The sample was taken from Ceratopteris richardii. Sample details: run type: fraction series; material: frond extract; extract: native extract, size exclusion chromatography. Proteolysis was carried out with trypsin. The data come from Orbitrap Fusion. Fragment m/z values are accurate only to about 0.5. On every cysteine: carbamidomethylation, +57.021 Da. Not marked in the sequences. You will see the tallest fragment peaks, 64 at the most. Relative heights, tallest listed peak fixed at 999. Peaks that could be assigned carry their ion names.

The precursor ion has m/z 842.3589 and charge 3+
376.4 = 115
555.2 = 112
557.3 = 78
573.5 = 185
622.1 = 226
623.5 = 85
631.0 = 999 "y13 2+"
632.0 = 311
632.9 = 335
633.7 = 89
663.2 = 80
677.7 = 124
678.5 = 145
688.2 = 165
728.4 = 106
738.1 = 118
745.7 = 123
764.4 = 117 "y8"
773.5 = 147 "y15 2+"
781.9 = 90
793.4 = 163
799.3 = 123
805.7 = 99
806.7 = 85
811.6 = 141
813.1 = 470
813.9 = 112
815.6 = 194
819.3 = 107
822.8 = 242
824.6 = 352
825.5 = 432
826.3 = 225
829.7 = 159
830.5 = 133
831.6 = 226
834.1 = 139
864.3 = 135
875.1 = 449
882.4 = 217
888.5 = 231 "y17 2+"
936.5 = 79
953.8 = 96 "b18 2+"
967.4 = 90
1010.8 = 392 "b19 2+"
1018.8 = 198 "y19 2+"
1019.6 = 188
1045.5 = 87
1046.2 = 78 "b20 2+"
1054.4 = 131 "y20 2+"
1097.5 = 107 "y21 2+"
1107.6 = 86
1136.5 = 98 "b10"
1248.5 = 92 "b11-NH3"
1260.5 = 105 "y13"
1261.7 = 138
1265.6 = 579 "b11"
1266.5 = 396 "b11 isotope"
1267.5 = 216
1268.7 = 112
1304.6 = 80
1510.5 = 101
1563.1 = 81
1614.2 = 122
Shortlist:
  DSESAMETEREPPTNSSGDADTAK, probability 0.99
PTMs: none
Calculated mass: 2524.0507 Da
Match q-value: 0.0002
Source protein: Heat shock 70 kDa protein 14 (KP509_02G028700, A0A8T2V7T7)
Residues: 517-540
Neutral mass: 2524.055 Da
Order not fixed by the main ion series: D1-E3, M6-E7, T8-E9, P12-S16, S17-G18, D21-K24